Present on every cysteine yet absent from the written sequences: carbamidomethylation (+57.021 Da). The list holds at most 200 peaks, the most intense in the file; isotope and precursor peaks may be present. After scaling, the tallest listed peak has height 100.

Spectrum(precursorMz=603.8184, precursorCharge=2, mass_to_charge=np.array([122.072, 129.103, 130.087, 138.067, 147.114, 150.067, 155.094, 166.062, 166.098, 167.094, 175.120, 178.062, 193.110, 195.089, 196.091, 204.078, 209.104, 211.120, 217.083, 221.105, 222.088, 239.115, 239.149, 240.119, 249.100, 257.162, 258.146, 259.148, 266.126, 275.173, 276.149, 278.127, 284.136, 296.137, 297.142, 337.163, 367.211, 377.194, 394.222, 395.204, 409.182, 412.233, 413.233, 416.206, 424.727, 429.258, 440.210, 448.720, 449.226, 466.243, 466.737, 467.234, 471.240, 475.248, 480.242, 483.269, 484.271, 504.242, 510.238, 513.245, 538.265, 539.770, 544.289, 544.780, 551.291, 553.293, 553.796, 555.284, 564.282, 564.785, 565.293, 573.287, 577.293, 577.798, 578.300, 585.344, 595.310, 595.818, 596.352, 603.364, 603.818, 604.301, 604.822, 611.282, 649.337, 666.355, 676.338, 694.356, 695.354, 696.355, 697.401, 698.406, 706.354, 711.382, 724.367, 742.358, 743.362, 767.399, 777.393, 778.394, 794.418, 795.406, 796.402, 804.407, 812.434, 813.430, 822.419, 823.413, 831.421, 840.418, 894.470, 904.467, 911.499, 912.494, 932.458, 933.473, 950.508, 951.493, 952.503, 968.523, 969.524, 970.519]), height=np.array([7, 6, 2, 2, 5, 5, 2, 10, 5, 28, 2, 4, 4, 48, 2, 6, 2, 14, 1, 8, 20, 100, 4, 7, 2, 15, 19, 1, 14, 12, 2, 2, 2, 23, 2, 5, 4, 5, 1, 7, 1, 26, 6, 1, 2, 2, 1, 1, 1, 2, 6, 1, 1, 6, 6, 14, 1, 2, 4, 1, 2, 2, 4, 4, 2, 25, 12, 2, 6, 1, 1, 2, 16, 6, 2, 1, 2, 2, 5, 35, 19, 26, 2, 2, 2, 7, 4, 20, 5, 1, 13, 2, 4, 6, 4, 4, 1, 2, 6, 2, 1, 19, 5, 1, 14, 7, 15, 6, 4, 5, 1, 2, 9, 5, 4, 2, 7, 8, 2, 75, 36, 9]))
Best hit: THGVDTLAHQK, very high
PTMs: none; Elemental formula: C51H83N17O17; Matched intensity: 70%; Backbone bonds with an ion: 10 of 10; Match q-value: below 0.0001; Neutral mass: 1205.622 Da; Residues whose order the peaks leave open: none
Peaks accounted for: y1-H2O at 129.10, y1-NH3 at 130.09, y1 at 147.11, internal HG-CO at 167.09, internal HG at 195.09, internal HG M+1 at 196.09, internal AH at 209.10, a2 at 211.12, internal DT at 217.08, b2-H2O at 221.11, b2 at 239.12, b2 M+1 at 240.12, y2-H2O at 257.16, y2-NH3 at 258.15, y2-NH3 M+1 at 259.15, internal HQ at 266.13, y2 at 275.17, b3-H2O at 278.13, b3 at 296.14, b3 M+1 at 297.14, internal AHQ at 337.16, a4 at 367.21, b4-H2O at 377.19, y3-H2O at 394.22, b4 at 395.20, internal HGVD at 409.18, y3 at 412.23, y3 M+1 at 413.23, y4-NH3 at 466.24, b9++ at 466.74, b9++ M+1 at 467.23, y4 at 483.27, y4 M+1 at 484.27, b5 at 510.24, y10-H2O++ at 544.29, y10-NH3++ at 544.78, y10++ at 553.29, y10++ M+1 at 553.80, precursor-NH3++ at 595.31, y5 at 596.35, precursor++ at 603.82, b6 at 611.28, y6 at 697.40, y6 M+1 at 698.41, b7-H2O at 706.35, b7 at 724.37, b8-H2O at 777.39, b8-H2O M+1 at 778.39, y7-H2O at 794.42, b8 at 795.41, y7 at 812.43, y7 M+1 at 813.43, y8-NH3 at 894.47, a9 at 904.47, y8 at 911.50, b9 at 932.46, y9-H2O at 950.51, y9-NH3 at 951.49, y9-NH3 M+1 at 952.50, y9 at 968.52, y9 M+1 at 969.52, y9 M+2 at 970.52

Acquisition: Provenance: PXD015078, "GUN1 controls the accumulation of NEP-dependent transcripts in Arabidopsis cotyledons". Derived from Arabidopsis thaliana. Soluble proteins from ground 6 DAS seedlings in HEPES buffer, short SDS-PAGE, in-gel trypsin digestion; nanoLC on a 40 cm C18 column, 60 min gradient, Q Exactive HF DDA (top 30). Recorded for this sample: strain: Col-0; genotype: wild type; material: seedlings (cotyledons); treatment: lincomycin; time: 6 days after sowing; extract: soluble protein fraction. Cleavage enzyme: trypsin.